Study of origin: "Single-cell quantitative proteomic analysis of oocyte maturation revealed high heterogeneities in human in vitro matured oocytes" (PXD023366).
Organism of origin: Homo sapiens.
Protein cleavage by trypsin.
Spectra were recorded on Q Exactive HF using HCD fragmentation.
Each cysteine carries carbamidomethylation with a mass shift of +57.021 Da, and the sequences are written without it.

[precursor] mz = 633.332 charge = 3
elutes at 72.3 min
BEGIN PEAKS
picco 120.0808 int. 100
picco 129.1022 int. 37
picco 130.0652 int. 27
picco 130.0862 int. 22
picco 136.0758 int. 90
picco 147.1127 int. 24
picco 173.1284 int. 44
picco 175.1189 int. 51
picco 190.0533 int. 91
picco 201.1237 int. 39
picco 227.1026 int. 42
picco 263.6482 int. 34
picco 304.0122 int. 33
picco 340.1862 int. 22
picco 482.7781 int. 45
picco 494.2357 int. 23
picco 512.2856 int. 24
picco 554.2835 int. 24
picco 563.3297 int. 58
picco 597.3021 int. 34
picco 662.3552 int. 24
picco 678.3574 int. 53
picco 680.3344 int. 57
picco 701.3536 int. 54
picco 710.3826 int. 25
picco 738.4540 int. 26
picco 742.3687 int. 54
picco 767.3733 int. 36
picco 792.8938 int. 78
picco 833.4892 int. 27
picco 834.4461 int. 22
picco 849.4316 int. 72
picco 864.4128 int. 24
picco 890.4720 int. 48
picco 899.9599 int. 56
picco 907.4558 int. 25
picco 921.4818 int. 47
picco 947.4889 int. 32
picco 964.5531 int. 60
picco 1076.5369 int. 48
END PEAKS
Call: no confident match
Precursor neutral mass: 1896.974 Da